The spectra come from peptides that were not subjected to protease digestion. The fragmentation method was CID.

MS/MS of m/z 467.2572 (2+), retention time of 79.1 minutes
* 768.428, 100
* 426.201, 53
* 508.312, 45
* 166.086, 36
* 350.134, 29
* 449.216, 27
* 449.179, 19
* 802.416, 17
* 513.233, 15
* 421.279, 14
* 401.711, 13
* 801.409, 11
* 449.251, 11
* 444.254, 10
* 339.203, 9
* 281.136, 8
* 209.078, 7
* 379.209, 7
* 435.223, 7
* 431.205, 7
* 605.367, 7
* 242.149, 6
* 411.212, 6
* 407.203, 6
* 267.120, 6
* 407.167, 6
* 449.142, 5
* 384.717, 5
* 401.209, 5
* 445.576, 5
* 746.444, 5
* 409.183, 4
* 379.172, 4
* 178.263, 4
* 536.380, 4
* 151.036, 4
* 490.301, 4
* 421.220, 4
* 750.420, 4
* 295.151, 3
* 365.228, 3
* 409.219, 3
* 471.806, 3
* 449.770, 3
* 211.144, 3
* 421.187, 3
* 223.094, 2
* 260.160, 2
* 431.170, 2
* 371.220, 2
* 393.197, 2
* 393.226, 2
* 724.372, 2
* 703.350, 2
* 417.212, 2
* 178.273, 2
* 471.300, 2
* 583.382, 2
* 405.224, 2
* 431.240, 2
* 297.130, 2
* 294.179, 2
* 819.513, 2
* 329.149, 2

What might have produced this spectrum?
1) LPPLSPYF	99%

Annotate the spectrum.
y1: 166.09
y2: 329.15
y3: 426.20
y4: 513.23
b2: 211.14
b4: 421.28
b5: 508.31
b6: 605.37
b7: 768.43
y7-H2O: 802.42
b5-H2O: 490.30
b7-H2O: 750.42

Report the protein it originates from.
NADH dehydrogenase [ubiquinone] 1 alpha subcomplex subunit 3 (NDUFA3, O95167), residues 32 to 39.